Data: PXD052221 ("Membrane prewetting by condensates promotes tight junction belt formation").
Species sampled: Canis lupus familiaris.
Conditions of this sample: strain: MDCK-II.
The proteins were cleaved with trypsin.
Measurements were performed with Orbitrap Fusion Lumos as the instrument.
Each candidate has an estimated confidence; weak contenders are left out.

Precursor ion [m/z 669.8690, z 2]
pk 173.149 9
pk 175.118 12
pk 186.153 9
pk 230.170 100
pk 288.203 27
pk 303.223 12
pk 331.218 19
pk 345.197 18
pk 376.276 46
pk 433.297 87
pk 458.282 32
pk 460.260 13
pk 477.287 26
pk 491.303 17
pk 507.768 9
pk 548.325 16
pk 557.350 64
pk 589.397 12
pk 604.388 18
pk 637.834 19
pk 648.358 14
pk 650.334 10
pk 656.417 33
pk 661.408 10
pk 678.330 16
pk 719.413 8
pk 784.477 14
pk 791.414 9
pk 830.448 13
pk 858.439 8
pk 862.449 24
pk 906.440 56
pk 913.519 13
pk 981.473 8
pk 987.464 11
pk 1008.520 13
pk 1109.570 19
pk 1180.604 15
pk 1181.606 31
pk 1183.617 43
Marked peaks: y1 +K[TMT6plex] at 376.276 | y2 +G at 433.297 | y3 +D at 548.325 | y4 +L at 661.408 | y6 +EW[Dioxidation] at 1008.520 | b1 +[TMT6plex]-T at 331.218 | b2 +E at 460.260 | b3 +W[Dioxidation] at 678.330 | b4 +L at 791.414 | b5 +D at 906.440 | y5-NH3 at 862.449 | a1 at 303.223 | a3 at 650.334 | intact tag at 230.170
Hits:
  [TMT6plex]-TEW[Dioxidation]LDGK[TMT6plex], highly likely, 90%
Formula: C54[13C]8H97N11[15N]2O19 | Calculated mass: 1337.7233 Da | Mass error: +0.1 ppm | Observed mass: 1337.723 Da | Order not fixed by the main ion series: none